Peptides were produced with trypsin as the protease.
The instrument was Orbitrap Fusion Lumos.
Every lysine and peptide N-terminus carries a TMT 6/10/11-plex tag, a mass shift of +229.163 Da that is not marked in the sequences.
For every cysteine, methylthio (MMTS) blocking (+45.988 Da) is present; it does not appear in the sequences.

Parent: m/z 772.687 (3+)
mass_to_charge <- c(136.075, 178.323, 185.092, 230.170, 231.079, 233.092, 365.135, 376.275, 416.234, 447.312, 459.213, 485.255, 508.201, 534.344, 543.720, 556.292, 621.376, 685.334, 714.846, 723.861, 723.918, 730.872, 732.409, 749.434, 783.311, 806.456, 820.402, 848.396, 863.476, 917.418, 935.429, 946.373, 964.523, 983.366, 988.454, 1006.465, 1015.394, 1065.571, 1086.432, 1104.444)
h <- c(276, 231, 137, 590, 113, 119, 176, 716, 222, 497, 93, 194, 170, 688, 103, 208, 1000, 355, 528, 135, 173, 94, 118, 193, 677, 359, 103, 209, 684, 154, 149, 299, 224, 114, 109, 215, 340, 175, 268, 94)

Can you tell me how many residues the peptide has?
Peptide length = 18 residues.

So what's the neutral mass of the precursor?
The expression (m/z − 1.00728) × 3 evaluates to 2315.039 Da.

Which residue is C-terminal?
Lysine (K)

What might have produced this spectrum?
ADS[Phospho]AEYSAM[Oxidation]TTGGQSSAK
How sure: 0.99

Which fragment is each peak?
376.275 -> y1+ | 447.312 -> y2+ | 534.344 -> y3+ | 621.376 -> y4+ | 749.434 -> y5+ | 806.456 -> y6+ | 863.476 -> y7+ | 964.523 -> y8+ | 1065.571 -> y9+ | 416.234 -> b2+ | 783.311 -> b5+ | 946.373 -> b6+ | 1104.444 -> b8+ | 732.409 -> y5-NH3+ | 485.255 -> b3-H3PO4+ | 556.292 -> b4-H3PO4+ | 685.334 -> b5-H3PO4+ | 848.396 -> b6-H3PO4+ | 935.429 -> b7-H3PO4+ | 1015.394 -> b7-H2O+ | 1006.465 -> b8-H3PO4+ | 1086.432 -> b8-H2O+ | 136.075 -> immonium Y | 230.170 -> cleaved tag

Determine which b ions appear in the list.
b2, b5, b6 and b8.